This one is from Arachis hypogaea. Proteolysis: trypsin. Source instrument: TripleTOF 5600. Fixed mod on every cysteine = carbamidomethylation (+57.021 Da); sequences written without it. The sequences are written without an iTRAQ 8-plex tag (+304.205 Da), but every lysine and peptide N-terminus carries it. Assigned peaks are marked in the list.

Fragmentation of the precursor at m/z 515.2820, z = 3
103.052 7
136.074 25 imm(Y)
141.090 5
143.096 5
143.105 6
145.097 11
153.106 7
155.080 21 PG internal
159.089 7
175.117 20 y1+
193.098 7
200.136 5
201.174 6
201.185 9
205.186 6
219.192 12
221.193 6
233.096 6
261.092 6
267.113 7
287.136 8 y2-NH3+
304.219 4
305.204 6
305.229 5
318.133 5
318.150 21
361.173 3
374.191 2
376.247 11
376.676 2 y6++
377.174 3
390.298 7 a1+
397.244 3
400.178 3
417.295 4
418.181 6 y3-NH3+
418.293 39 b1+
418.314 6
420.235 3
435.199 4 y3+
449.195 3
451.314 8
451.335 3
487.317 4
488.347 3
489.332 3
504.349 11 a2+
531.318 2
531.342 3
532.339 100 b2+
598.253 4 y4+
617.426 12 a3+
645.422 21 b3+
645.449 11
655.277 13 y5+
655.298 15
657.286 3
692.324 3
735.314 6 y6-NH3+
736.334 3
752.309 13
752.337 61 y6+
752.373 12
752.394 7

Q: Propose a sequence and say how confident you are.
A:
- LNLFPGYMER, 0.99

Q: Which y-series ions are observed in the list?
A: y1, y3, y4, y5 and y6.

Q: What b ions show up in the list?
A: b1, b2 and b3.

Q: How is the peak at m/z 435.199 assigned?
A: The ion at m/z 435.199 is y3+, corresponding to the last 3 residues (MER), charge 1+.

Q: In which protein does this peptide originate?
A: NADP-dependent oxidoreductase domain-containing protein (Ahy_B02g059389, A0A445AGM3), residues 319 to 328 (shared; other genes: 1).